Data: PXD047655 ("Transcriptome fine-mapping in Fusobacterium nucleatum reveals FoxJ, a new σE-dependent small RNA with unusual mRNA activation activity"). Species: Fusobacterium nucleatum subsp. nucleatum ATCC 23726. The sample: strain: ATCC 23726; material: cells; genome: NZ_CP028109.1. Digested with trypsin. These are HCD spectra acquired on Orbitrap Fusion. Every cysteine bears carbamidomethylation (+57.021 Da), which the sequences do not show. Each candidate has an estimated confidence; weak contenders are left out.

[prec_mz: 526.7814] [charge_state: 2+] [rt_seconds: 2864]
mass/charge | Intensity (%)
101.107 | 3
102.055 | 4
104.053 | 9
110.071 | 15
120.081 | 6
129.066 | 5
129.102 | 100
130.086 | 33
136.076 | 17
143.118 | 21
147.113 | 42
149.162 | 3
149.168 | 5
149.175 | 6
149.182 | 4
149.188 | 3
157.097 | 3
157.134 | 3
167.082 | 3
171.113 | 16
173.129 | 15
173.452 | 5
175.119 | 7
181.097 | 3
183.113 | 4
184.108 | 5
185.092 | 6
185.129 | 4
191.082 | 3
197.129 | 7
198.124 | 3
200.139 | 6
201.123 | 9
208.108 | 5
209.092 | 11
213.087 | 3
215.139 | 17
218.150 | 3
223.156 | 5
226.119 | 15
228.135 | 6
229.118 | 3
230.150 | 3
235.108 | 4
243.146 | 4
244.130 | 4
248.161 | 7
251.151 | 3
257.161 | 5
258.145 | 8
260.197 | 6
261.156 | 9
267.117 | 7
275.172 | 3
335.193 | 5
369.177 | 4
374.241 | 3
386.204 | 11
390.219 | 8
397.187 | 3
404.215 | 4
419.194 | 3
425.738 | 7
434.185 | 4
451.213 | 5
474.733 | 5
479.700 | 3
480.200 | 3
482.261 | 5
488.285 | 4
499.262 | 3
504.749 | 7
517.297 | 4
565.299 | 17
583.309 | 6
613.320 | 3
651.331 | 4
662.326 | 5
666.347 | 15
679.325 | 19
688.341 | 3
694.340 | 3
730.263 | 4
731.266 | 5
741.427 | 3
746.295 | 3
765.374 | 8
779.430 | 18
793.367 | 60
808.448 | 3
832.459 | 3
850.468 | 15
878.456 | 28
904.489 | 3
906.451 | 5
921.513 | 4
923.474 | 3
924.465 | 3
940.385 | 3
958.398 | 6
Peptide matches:
1. MYRVENIK [99%]
PTMs: none; Molecular formula: C46H77N13O13S; Theoretical neutral mass: 1051.5485 Da; Precursor mass error: -0.2 ppm; Matched intensity: 44%; Bonds covered: 5 of 7; Precursor neutral mass: 1051.548 Da
Peak labels: 101.107 [K immonium] | 102.055 [E immonium] | 104.053 [M immonium] | 129.102 [y1-H2O] | 130.086 [y1-NH3] | 136.076 [Y immonium] | 147.113 [y1] | 260.197 [y2] | 267.117 [a2] | 374.241 [y3] | 397.187 [b6^2] | 434.185 [b3-NH3] | 451.213 [b3] | 499.262 [int. RVEN] | 651.331 [a5] | 679.325 [b5] | 741.427 [y6-NH3] | 765.374 [a6] | 793.367 [b6] | 878.456 [a7] | 904.489 [y7-NH3] | 906.451 [b7] | 921.513 [y7]